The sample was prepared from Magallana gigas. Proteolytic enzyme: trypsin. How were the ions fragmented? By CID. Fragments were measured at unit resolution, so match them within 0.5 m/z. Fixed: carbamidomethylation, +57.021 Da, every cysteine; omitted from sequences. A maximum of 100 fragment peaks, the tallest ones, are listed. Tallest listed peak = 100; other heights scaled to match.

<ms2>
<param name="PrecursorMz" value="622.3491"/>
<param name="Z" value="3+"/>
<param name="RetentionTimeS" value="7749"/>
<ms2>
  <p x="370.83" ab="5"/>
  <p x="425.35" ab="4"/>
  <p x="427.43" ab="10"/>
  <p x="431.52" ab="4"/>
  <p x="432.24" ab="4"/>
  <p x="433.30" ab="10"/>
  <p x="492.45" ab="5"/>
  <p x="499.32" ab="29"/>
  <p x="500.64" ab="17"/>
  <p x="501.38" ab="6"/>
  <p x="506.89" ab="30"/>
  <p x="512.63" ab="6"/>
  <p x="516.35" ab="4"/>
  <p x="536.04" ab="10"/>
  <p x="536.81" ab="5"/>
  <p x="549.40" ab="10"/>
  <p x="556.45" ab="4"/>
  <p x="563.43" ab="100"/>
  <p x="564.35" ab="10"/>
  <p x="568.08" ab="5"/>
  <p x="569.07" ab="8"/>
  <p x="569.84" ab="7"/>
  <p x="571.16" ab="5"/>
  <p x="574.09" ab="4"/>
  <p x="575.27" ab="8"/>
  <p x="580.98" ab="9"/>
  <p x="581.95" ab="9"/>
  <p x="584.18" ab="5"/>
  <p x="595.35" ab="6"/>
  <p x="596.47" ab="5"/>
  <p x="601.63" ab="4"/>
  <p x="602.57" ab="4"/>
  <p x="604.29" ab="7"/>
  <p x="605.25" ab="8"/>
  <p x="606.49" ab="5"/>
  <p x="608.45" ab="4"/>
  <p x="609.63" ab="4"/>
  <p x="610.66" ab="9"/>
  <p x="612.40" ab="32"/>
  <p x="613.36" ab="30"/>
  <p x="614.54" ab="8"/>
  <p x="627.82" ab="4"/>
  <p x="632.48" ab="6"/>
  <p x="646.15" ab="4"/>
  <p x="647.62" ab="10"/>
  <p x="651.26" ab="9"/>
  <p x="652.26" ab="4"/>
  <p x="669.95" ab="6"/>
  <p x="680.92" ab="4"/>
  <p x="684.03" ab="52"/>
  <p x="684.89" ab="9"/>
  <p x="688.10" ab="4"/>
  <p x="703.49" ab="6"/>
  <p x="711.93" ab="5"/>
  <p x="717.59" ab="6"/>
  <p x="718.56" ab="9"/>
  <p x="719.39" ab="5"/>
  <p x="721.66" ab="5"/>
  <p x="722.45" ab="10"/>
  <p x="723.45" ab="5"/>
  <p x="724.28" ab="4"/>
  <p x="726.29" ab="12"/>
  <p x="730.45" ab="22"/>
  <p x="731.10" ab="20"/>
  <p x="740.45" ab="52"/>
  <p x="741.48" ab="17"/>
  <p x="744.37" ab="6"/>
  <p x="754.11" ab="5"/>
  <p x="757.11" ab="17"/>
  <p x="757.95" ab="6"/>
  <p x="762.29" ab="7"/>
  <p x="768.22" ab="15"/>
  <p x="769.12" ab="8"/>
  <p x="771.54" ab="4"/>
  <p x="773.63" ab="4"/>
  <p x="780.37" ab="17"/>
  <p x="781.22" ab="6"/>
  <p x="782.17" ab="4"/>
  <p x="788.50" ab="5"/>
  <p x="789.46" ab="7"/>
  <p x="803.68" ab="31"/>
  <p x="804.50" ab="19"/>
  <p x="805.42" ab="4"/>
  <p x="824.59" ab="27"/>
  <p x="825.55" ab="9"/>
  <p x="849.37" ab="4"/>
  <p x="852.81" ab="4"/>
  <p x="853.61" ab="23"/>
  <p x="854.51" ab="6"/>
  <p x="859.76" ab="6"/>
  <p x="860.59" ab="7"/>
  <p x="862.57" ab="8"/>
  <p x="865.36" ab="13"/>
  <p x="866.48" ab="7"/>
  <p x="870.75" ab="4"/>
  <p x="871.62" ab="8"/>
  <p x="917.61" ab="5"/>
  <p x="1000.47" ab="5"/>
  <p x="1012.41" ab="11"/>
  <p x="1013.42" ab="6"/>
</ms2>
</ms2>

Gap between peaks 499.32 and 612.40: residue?
Difference 113.08, in line with leucine or isoleucine (L/I) (residue mass 113.08).

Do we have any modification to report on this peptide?
No reportable modification.

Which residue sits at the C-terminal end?
Lysine [K].

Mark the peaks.
563.43 is b(9)++; 684.03 is b(11)++; 740.45 is y(7)+; 612.40 is y(6)+; 506.89 is b(8)++; 499.32 is y(5)+; 824.59 is b(14)++; 853.61 is y(8)+; 741.48 is y(7)+ iso1; 768.22 is b(13)++; 865.36 is b(7)+; 1012.41 is b(8)+; 433.30 is b(7)++; 427.43 is y(8)++; 722.45 is y(7)-H2O+; 866.48 is b(7)+ iso1; 1013.42 is b(8)+ iso1; 854.51 is y(8)+ iso1

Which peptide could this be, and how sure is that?
YRPGDYIFLQIPAIAK
Confidence in the match: 99%
Runners-up: none